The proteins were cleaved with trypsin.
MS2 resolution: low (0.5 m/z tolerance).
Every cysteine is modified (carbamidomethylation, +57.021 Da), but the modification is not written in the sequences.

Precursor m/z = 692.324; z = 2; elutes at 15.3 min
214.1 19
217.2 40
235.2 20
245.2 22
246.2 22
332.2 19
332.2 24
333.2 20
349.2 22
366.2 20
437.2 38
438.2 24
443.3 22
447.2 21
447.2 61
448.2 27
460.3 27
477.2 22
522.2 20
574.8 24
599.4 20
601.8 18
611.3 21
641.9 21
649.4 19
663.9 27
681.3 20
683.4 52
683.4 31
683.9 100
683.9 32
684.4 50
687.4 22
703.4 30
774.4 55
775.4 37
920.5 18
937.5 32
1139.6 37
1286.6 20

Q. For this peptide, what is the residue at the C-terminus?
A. That is lysine (K).

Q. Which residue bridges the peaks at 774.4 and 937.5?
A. Gap 163.1: tyrosine (Y), residue mass 163.1.

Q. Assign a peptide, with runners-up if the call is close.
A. PFSDYANELEAK
Match probability: 0.99
Competing matches: none in contention

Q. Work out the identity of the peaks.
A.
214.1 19 ?
217.2 40 a2
235.2 20 ?
245.2 22 b2
246.2 22 ?
332.2 19 ?
332.2 24 b3
333.2 20 ?
349.2 22 ?
366.2 20 ?
437.2 38 ?
438.2 24 ?
443.3 22 y4-NH3
447.2 21 ?
447.2 61 b4
448.2 27 ?
460.3 27 y4
477.2 22 ?
522.2 20 ?
574.8 24 ?
599.4 20 ?
601.8 18 ?
611.3 21 ?
641.9 21 ?
649.4 19 ?
663.9 27 ?
681.3 20 b6
683.4 52 prec-H2O^2
683.4 31 ?
683.9 100 ?
683.9 32 ?
684.4 50 ?
687.4 22 ?
703.4 30 y6
774.4 55 y7
775.4 37 ?
920.5 18 y8-NH3
937.5 32 y8
1139.6 37 y10
1286.6 20 y11

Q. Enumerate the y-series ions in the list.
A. y4, y6, y7, y8, y10 and y11.

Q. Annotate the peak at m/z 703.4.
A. The ion y6 accounts for m/z 703.4: the last 6 residues (NELEAK), charge 1+.

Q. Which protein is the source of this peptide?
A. ATP-dependent RNA helicase DBP6 (DBP6, P53734), residues 173 to 184.

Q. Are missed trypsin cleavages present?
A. No missed sites.